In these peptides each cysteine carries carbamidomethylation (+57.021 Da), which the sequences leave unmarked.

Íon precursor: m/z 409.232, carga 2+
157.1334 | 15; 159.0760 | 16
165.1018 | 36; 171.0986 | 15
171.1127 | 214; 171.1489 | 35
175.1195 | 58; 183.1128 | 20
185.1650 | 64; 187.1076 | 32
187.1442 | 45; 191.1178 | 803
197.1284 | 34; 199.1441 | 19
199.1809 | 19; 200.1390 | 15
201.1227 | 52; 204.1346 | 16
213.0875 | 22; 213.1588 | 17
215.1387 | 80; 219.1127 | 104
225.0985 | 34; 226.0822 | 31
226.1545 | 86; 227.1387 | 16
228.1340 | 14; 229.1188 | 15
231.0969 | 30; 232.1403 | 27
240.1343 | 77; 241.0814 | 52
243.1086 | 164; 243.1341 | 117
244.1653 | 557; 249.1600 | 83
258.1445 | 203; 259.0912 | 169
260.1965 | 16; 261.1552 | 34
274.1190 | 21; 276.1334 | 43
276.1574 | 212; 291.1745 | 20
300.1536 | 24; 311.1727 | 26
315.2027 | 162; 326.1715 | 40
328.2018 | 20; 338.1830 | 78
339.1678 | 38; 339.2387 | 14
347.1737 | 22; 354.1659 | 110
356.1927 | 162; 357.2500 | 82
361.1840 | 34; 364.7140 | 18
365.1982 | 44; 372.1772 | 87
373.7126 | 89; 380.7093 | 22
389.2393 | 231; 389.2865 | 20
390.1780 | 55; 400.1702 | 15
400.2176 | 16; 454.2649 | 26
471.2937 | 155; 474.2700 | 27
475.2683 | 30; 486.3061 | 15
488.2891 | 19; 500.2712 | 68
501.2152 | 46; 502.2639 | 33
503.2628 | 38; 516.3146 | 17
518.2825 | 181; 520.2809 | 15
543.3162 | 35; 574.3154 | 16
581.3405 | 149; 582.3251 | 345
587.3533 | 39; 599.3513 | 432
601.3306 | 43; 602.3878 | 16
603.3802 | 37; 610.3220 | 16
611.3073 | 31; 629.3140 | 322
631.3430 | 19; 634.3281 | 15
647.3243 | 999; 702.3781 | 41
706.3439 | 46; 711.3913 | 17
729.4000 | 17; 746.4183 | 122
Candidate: AFQNLPK
Assignment confidence: firm, 98%
Theoretical neutral mass: 816.4494 Da; Explained intensity: 37%; Bond coverage: 5 of 6; From protein: Rhodanese domain-containing protein (aq_477, O66774); Residues: 54-60; Taxon: Aquifex aeolicus
Peak assignments: 191.1178 (a2); 219.1127 (b2); 226.1545 (y2-H2O); 227.1387 (y2-NH3); 244.1653 (y2); 339.2387 (y3-H2O); 347.1737 (b3); 356.1927 (QNL internal); 357.2500 (y3); 365.1982 (y6-NH3²⁺); 373.7126 (y6²⁺); 390.1780 (FQN internal); 454.2649 (y4-NH3); 471.2937 (y4); 503.2628 (FQNL internal); 582.3251 (y5-NH3); 599.3513 (y5); 729.4000 (y6-NH3); 746.4183 (y6)

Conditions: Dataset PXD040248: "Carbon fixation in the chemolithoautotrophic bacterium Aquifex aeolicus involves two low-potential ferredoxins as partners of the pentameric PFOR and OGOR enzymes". The sample was sourced from Aquifex aeolicus. Experimental condition: strain: VF5; material: cells; medium: SME mineral medium with thiosulfate under H2/CO2; time: late exponential phase; extract: total protein extract (5% SDS), S-Trap digestion. The proteins underwent trypsin digestion. Acquisition details: instrument Q Exactive, fragmentation HCD.